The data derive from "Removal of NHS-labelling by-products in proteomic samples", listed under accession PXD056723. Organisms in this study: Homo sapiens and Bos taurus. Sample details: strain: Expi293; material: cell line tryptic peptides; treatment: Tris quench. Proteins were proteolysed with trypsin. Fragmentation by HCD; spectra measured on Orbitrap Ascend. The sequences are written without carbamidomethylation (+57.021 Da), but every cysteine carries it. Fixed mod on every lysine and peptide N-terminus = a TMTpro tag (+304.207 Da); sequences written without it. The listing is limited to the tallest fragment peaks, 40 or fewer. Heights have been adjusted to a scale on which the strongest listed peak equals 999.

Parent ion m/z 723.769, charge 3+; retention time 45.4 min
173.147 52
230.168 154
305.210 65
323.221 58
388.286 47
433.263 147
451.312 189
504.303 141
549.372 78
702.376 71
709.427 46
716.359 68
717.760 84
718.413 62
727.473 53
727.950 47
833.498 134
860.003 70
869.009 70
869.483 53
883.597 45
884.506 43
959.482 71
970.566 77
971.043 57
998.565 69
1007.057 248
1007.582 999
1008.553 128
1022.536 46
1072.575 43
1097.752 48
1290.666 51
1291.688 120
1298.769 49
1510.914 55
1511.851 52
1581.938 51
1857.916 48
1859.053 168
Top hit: QAPDNEITIKK (0.99)
PTMs: only the fixed ones
Formula: C78[13C]21H168N18[15N]6O28
Intensity explained: 27%
Bonds covered: 6 of 10
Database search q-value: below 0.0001
Precursor neutral mass: 2168.285 Da
Residues whose order the peaks leave open: P3-D4, N5-E6, T8-K10
Fragment annotation:
173.147 52 ?
230.168 154 ?
305.210 65 ?
323.221 58 ?
388.286 47 ?
433.263 147 b1
451.312 189 y1
504.303 141 b2
549.372 78 y4(2+)
702.376 71 ?
709.427 46 ?
716.359 68 ?
717.760 84 prec-18(3+)
718.413 62 ?
727.473 53 y7(2+)
727.950 47 ?
833.498 134 y9(2+)
860.003 70 b10(2+)
869.009 70 y10(2+)
869.483 53 ?
883.597 45 ?
884.506 43 ?
959.482 71 b6
970.566 77 ?
971.043 57 ?
998.565 69 ?
1007.057 248 ?
1007.582 999 ?
1008.553 128 ?
1022.536 46 ?
1072.575 43 b7
1097.752 48 y4
1290.666 51 ?
1291.688 120 ?
1298.769 49 ?
1510.914 55 ?
1511.851 52 ?
1581.938 51 ?
1857.916 48 ?
1859.053 168 ?